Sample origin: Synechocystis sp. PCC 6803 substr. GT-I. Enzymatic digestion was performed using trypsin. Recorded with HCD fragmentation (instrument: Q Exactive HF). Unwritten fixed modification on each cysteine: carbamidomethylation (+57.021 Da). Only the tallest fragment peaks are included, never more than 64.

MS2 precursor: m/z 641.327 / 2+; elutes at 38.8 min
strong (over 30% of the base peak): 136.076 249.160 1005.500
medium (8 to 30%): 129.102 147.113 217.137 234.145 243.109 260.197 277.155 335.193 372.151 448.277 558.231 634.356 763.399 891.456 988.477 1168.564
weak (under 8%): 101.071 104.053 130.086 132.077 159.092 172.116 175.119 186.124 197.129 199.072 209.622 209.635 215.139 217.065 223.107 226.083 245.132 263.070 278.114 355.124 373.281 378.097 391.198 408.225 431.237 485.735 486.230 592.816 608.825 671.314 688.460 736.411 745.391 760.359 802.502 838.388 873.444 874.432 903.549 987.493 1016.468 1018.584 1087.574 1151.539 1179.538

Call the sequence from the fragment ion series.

Precursor record: m/z 641.327 | charge 2+ | neutral mass 1280.639 Da.

y ions in order from the C-terminus, measured from water plus a proton (19.018):
y1 147.113: +128.095 = K
y2 234.145: +87.032 = S
y3 335.193: +101.048 = T
y4 448.277: +113.084 = L/I
y5 634.356: +186.079 = W
y6 763.399: +129.043 = E
y7 891.456: +128.057 = Q
y8 1005.500: +114.044 = N
y9 1168.564: +163.064 = Y
Step from the final y ion to the whole peptide (MH+): 113.08 = L/I

Beginning at a proton (1.007), read the b ions from the N-terminus:
b2 277.155: +276.148 = a mass that would fit L/I + Y
b3 391.198: +114.043 = N

The match is the peptide LYNQEWLTSK. Its calculated mass is 1280.640 Da. The mass differences alone cannot distinguish L from I.

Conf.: 0.99
Peak assignments: {"147.113": "y1", "234.145": "y2", "335.193": "y3", "448.277": "y4", "634.356": "y5", "763.399": "y6", "891.456": "y7", "1005.500": "y8", "1168.564": "y9", "277.155": "b2", "391.198": "b3", "129.102": "y1-H2O", "130.086": "y1-NH3", "745.391": "y6-H2O", "873.444": "y7-H2O", "874.432": "y7-NH3", "987.493": "y8-H2O", "988.477": "y8-NH3", "1151.539": "y9-NH3", "249.160": "a2", "197.129": "internal LT-H2O", "215.139": "internal LT", "243.109": "internal NQ", "278.114": "internal YN", "372.151": "internal NQE", "558.231": "internal NQEW", "101.071": "Imm-Q", "136.076": "Imm-Y", "159.092": "Imm-W"}
Apparently also in the isolation window: M[+15.9949]DDTNTTLLLK (2+, m/z 640.82): y2 260.197, b2 263.070, y3 373.281, b3 378.097, y6 688.460, y7 802.502, y8 903.549, y9 1018.584